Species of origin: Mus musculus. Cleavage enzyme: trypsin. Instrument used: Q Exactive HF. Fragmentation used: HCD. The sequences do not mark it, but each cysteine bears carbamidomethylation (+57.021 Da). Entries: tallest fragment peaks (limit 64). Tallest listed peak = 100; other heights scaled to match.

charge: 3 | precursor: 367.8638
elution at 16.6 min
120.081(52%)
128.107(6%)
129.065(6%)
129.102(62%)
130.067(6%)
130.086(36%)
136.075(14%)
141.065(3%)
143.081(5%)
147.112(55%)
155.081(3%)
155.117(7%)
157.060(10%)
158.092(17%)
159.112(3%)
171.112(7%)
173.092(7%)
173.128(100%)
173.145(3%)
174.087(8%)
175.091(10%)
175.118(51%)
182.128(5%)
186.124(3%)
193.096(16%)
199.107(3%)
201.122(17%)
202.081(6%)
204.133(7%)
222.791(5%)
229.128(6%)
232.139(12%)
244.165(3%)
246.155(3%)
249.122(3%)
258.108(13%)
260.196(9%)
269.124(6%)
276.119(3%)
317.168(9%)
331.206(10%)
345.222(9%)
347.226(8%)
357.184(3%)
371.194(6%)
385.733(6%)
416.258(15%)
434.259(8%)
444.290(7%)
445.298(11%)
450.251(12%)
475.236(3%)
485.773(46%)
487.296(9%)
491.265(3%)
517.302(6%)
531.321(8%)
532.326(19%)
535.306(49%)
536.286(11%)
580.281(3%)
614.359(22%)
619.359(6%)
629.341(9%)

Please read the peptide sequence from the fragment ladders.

Given a precursor m/z of 367.8638 and a charge of 3+, the neutral mass equals 1100.570 Da.

y ions read from the C-terminal end; the starting point is water plus a proton (19.018):
y1 175.118: +156.100 = R
y2 246.155: +71.037 = A
y3 345.222: +99.067 = V
y4 416.258: +71.036 = A
y5 517.302: +101.044 = T
y6 614.359: +97.057 = P
Gap between the last y ion and the whole peptide (MH+): 487.22 = unidentified residues

These steps get as far as {487.22}PTAVAR, leaving the gaps open.

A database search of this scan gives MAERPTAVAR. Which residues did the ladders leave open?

487.22 Da is MAER, whose residues add up to 487.221.
Peptide mass: 1100.576 Da (calculated).

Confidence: near certain, 99%
Peak labels:
mz,ion
158.092,y1-NH3
175.091,a2
175.118,y1
229.128,y2-NH3
246.155,y2
345.222,y3
357.184,AER internal
385.733,y7^2
416.258,y4
450.251,y8^2
485.773,y9^2
517.302,y5
614.359,y6